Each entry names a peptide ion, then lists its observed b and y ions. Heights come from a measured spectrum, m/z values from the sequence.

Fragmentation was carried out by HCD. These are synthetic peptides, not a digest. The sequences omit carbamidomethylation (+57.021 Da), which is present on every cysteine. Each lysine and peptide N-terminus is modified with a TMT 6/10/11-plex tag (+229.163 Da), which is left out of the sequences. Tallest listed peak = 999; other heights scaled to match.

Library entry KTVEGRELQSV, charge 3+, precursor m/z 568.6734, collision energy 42
- 1117.585 (615) (y10)
- 1016.537 (269) (y9)
- 917.469 (461) (y8)
- 916.587 (154) (b4)
- 788.426 (922) (y7)
- 686.422 (500) (b8²⁺)
- 629.880 (269) (b7²⁺)
- 565.358 (192) (b6²⁺)
- 487.308 (461) (b5²⁺)
- 458.797 (999) (b4²⁺)
- 394.276 (615) (b3²⁺)
- 344.742 (653) (b2²⁺)
- 294.218 (500) (b1²⁺)
- 205.118 (807) (y2)
- 118.086 (615) (y1)

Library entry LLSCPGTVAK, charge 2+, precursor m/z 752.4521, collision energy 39
- 1161.650 (100) (y9)
- 1128.628 (40) (b9)
- 1057.591 (70) (b8)
- 1048.566 (140) (y8)
- 961.534 (100) (y7)
- 958.523 (90) (b7)
- 857.475 (50) (b6)
- 801.503 (679) (y6)
- 704.450 (100) (y5)
- 703.401 (310) (b4)
- 647.429 (90) (y4)
- 546.381 (160) (y3)
- 543.370 (370) (b3)
- 481.271 (10) (y7²⁺)
- 456.338 (539) (b2)
- 447.313 (490) (y2)
- 401.255 (20) (y6²⁺)
- 376.276 (689) (y1)
- 343.254 (999) (b1)

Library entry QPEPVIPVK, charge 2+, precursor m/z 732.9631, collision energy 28
- 1107.698 (180) (y8)
- 1089.651 (20) (b8)
- 893.529 (100) (b6)
- 881.602 (120) (y6)
- 780.445 (60) (b5)
- 685.481 (80) (y4)
- 584.324 (190) (b3)
- 572.397 (609) (y3)
- 554.352 (20) (y8²⁺)
- 455.282 (20) (b2)
- 441.305 (30) (y6²⁺)
- 376.276 (180) (y1)
- 358.229 (999) (b1)

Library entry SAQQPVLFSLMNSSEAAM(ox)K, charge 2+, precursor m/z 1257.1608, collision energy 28
- 1869.965 (110) (y15)
- 1560.760 (110) (y12)
- 1431.787 (90) (b11)
- 1413.692 (180) (y11)
- 1213.575 (70) (y9)
- 1100.630 (280) (b8)
- 1082.535 (80) (y8)
- 968.492 (90) (y7)
- 953.562 (240) (b7)
- 840.478 (270) (b6)
- 794.428 (70) (y5)
- 665.385 (140) (y4)
- 644.357 (999) (b4)
- 594.348 (100) (y3)
- 523.311 (130) (y2)
- 516.298 (230) (b3)
- 388.239 (110) (b2)
- 376.276 (210) (y1)
- 317.202 (80) (b1)

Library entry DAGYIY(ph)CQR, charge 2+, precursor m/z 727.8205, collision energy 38
- 1280.522 (170) (b8)
- 1152.463 (70) (b7)
- 1110.444 (609) (y8)
- 1039.407 (240) (y7)
- 992.433 (260) (b6)
- 982.385 (90) (y6)
- 819.322 (120) (y5)
- 749.403 (809) (b5)
- 706.238 (150) (y4)
- 636.319 (999) (b4)
- 473.256 (330) (b3)
- 463.208 (100) (y3)
- 416.234 (290) (b2)
- 345.197 (919) (b1)
- 303.178 (140) (y2)
- 175.119 (729) (y1)

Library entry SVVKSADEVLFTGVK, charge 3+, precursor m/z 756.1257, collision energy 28
- 1236.704 (10) (y9)
- 1145.693 (10) (b7)
- 1121.677 (120) (y8)
- 992.634 (40) (y7)
- 975.587 (20) (y14²⁺)
- 946.051 (60) (b14²⁺)
- 926.053 (30) (y13²⁺)
- 896.516 (80) (b13²⁺)
- 893.566 (160) (y6)
- 876.519 (30) (y12²⁺)
- 868.006 (210) (b12²⁺)
- 817.482 (390) (b11²⁺)
- 780.482 (350) (y5)
- 743.948 (999) (b10²⁺)
- 687.406 (789) (b9²⁺)
- 637.871 (420) (b8²⁺)
- 633.413 (380) (y4)
- 573.350 (809) (b7²⁺)
- 532.366 (350) (y3)
- 515.837 (90) (b6²⁺)
- 515.339 (30) (b3)
- 480.318 (40) (b5²⁺)
- 475.344 (100) (y2)
- 436.802 (50) (b4²⁺)
- 416.271 (30) (b2)
- 376.276 (270) (y1)
- 317.202 (40) (b1)

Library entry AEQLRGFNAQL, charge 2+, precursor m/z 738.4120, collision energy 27
- 1216.664 (40) (b9)
- 1046.574 (80) (y9)
- 805.432 (30) (y7)
- 672.865 (999) (b10²⁺)
- 671.393 (70) (b4)
- 608.835 (170) (b9²⁺)
- 573.317 (130) (b8²⁺)
- 558.308 (60) (b3)
- 516.295 (20) (b7²⁺)
- 445.241 (20) (y4)
- 442.761 (20) (b6²⁺)
- 430.250 (220) (b2)
- 414.250 (70) (b5²⁺)
- 331.198 (30) (y3)
- 301.207 (150) (b1)
- 260.160 (110) (y2)

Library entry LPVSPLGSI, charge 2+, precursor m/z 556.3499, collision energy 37
- 980.598 (40) (b8)
- 893.566 (110) (b7)
- 836.544 (180) (b6)
- 723.460 (20) (b5)
- 626.407 (999) (b4)
- 539.375 (290) (b3)
- 486.292 (80) (y5)
- 440.307 (50) (b2)
- 343.254 (569) (b1)
- 276.155 (20) (y3)
- 219.134 (200) (y2)
- 132.102 (200) (y1)

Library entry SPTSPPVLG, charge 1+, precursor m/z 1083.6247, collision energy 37
- 1008.593 (50) (b8)
- 895.509 (130) (b7)
- 796.440 (30) (b6)
- 767.430 (30) (y8)
- 699.387 (50) (b5)
- 602.335 (799) (b4)
- 569.329 (20) (y6)
- 515.303 (420) (b3)
- 482.297 (999) (y5)
- 414.255 (20) (b2)
- 385.245 (190) (y4)
- 317.202 (649) (b1)
- 288.192 (10) (y3)
- 189.123 (40) (y2)